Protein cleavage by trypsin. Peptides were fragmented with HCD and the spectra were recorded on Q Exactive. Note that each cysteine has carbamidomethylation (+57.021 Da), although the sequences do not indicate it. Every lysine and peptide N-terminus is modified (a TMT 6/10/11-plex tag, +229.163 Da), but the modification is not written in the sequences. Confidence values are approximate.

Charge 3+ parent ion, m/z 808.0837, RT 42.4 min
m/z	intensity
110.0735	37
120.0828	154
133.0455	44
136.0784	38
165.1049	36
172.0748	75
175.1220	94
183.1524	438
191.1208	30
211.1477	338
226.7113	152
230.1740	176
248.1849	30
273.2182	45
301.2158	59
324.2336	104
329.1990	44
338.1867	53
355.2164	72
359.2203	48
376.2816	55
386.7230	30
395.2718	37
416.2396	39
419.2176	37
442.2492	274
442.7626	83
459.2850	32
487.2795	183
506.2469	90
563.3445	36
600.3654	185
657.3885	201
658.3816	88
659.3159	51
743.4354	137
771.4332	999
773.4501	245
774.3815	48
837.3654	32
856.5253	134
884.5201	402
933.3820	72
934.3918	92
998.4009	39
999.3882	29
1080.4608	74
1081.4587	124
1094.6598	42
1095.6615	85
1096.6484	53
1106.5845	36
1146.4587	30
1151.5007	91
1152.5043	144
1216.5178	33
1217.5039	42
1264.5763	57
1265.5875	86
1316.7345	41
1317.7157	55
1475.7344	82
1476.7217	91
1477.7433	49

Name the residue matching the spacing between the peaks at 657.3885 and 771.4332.
A gap of 114.0447 fits asparagine (N), residue mass 114.0429.

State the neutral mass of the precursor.
The m/z less the proton mass (1.00728), all multiplied by 3, is 2421.229 Da.

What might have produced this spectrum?
EGALGNIPIIAFCDTDSPM[+15.9949]R
Posterior probability: 99%
Not ruled out: nothing close

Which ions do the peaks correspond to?
175.1220 [y1], 419.2176 [y3], 506.2469 [y4], 359.2203 [b1], 416.2396 [b2], 487.2795 [b3], 600.3654 [b4], 657.3885 [b5], 771.4332 [b6], 884.5201 [b7], 1094.6598 [b9], 355.2164 [y3-CH4SO], 442.2492 [y4-CH4SO], 933.3820 [y8-CH4SO], 1080.4608 [y9-CH4SO], 1151.5007 [y10-CH4SO], 1264.5763 [y11-CH4SO], 459.2850 [a3], 743.4354 [a6], 856.5253 [a7], 324.2336 [internal-IPI], 395.2718 [internal-PIIA], 120.0828 [imm. F], 133.0455 [imm. C(cam)], 230.1740 [whole tag], 658.3816 [b5 iso1], 1265.5875 [y11-CH4SO iso1]